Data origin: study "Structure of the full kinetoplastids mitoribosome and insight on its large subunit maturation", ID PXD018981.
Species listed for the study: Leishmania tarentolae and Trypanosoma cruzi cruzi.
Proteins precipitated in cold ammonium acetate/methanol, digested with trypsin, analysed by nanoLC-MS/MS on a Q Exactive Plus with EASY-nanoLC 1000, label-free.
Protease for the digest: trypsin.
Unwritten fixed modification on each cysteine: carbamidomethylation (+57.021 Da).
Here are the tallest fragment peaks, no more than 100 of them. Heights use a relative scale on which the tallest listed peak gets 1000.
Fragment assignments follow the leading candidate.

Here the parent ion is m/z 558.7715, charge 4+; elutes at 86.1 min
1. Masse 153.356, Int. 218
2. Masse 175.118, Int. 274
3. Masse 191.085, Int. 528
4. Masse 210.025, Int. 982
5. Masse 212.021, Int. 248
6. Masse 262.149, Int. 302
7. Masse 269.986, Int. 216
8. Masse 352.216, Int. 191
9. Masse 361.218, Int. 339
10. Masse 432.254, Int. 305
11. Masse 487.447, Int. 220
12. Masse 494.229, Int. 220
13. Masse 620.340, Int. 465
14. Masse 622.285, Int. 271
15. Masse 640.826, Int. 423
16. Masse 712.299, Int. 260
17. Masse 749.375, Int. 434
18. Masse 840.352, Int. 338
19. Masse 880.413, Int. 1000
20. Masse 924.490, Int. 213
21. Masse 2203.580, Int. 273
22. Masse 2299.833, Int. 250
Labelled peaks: 175.118 -> y1, 191.085 -> a2, 262.149 -> y2, 361.218 -> y3, 432.254 -> y4, 620.340 -> y6, 712.299 -> b6, 749.375 -> y7, 840.352 -> b7, 880.413 -> y8
Rank 1: SMKYSDQLGDVKMESTAVSR, 90%
PTMs: none
Molecular formula: C92H154N26O34S2
Explained intensity: 53%
Bond coverage: 9 of 19
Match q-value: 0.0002
Neutral mass: 2231.057 Da